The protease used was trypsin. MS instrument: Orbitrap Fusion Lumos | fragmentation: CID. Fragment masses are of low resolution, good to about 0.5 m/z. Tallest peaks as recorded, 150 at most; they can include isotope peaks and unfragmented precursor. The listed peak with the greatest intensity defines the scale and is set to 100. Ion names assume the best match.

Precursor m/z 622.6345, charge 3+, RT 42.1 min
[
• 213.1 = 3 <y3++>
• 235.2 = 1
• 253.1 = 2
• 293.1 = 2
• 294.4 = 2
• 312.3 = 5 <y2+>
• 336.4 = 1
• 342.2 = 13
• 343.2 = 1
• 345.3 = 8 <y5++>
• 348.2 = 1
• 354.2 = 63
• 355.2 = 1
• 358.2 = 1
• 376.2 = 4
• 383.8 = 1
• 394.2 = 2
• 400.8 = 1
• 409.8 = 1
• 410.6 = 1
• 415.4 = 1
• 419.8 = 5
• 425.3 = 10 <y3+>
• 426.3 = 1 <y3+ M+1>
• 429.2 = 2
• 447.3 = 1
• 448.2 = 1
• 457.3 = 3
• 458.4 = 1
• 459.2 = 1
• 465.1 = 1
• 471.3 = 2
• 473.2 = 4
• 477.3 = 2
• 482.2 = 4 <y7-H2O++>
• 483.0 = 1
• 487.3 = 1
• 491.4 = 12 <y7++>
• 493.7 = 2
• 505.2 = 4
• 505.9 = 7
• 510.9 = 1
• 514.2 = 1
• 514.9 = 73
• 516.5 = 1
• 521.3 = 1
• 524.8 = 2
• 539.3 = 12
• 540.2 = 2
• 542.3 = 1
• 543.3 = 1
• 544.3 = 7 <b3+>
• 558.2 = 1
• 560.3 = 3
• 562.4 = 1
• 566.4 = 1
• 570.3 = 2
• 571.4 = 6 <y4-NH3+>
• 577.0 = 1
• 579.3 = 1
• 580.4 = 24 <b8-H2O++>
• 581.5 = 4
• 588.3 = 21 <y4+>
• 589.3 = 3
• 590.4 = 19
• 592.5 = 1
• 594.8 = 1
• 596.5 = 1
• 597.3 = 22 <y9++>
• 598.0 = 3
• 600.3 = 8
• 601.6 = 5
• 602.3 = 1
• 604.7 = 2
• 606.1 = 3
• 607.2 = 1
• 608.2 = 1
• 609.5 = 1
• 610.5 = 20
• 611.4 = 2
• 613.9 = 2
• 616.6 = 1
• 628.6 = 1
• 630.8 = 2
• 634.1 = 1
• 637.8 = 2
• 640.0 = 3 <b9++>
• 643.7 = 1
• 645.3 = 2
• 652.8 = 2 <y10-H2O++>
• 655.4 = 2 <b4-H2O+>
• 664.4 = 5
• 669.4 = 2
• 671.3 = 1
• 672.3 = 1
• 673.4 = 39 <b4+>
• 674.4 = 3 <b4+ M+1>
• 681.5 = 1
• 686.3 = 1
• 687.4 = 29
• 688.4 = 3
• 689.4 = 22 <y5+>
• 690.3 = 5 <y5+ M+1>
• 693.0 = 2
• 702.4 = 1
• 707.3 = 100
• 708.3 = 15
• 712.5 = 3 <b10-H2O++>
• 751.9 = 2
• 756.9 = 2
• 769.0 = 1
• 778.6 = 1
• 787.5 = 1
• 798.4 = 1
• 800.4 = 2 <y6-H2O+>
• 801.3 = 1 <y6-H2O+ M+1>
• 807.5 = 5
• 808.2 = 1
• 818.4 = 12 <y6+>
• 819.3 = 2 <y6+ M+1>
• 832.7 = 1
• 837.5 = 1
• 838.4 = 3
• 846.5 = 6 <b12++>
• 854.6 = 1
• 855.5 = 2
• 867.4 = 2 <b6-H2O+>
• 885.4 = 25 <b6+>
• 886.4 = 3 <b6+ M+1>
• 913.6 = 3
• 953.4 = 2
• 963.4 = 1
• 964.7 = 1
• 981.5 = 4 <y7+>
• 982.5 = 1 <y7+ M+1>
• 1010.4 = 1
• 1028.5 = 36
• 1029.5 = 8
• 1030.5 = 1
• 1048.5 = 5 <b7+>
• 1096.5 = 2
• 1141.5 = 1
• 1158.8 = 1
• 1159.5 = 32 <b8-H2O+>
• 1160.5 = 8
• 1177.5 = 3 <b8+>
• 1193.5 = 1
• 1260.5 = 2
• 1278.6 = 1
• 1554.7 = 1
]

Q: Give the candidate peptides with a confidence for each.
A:
#1 [+229.1629]-QGEEPDYETYLHR (99%)

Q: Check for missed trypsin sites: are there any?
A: Zero.

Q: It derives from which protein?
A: ATP-dependent RNA helicase DDX25 (DDX25, Q9UHL0), residues 419 to 431.

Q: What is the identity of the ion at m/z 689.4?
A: The peak at m/z 689.4 belongs to y5+, i.e. the last 5 residues (TYLHR), charge 1+.

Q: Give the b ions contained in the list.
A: b3, b4, b6, b7, b8, b9 and b12.